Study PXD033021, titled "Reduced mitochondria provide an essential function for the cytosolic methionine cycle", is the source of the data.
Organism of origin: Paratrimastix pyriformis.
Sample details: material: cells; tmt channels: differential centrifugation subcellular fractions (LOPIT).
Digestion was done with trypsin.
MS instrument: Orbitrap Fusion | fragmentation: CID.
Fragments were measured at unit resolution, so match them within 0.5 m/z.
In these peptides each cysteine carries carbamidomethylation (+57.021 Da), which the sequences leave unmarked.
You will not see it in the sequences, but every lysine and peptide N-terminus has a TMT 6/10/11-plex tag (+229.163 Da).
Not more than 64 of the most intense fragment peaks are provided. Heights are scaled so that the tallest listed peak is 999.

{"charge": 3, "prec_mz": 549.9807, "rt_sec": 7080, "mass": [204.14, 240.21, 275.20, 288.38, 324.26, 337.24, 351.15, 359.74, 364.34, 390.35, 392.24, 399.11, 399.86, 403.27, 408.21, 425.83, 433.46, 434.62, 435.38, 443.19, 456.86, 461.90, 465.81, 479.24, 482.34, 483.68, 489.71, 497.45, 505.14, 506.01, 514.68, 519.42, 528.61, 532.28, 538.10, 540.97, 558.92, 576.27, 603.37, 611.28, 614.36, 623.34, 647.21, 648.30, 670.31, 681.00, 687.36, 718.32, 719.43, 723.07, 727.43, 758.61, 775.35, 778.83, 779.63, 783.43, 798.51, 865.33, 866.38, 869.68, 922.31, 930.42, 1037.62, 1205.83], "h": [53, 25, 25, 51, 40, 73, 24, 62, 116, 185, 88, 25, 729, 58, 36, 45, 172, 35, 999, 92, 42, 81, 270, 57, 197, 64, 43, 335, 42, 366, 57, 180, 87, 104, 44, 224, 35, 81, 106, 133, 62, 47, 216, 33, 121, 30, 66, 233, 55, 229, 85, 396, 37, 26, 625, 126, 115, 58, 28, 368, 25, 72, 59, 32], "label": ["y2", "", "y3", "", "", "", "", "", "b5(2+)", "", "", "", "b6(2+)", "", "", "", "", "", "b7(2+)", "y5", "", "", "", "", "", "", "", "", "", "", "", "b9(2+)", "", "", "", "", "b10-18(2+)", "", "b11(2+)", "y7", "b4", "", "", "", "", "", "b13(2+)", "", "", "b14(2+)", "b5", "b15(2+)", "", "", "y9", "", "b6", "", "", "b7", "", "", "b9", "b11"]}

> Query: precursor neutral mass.
That works out to 1646.920 Da: (m/z − 1.00728) × 3.

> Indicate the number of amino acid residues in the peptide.
Length: 16 residues.

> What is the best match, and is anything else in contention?
1. LAAELAAPAPAPAAAN, 99%